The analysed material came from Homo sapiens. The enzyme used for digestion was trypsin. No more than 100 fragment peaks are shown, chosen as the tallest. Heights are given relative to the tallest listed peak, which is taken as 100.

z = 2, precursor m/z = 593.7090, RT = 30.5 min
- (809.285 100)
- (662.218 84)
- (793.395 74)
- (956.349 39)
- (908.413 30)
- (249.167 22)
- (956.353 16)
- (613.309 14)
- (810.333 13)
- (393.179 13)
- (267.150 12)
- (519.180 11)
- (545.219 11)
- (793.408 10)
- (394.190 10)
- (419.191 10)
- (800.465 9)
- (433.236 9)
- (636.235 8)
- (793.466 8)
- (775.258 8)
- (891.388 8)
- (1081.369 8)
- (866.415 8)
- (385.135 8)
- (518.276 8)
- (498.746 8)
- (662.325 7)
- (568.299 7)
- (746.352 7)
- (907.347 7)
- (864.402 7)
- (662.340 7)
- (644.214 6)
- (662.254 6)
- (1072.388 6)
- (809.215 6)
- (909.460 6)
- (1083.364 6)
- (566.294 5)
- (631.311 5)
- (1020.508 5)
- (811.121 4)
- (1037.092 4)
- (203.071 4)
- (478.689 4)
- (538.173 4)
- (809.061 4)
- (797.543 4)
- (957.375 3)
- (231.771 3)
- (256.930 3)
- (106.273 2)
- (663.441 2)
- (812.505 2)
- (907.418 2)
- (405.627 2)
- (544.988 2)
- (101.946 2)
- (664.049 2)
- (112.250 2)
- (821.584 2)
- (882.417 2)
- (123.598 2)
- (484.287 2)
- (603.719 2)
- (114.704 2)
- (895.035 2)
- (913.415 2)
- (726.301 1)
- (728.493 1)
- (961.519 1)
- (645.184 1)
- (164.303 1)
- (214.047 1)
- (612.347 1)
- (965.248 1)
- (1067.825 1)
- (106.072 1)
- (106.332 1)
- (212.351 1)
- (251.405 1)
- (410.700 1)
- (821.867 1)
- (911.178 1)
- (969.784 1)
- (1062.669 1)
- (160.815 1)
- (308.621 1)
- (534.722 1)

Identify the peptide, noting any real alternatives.
DDFFY(+79.97)EDR [very high, 99%]

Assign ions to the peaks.
419.191 → y3
662.218 → y4
809.285 → y5
956.353 → y6
644.214 → y4-H2O
645.184 → y4-NH3
538.173 → internal FFY(+79.97)

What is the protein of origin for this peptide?
RNA-binding protein 7 (RBM7, Q9Y580), residues 233 to 240.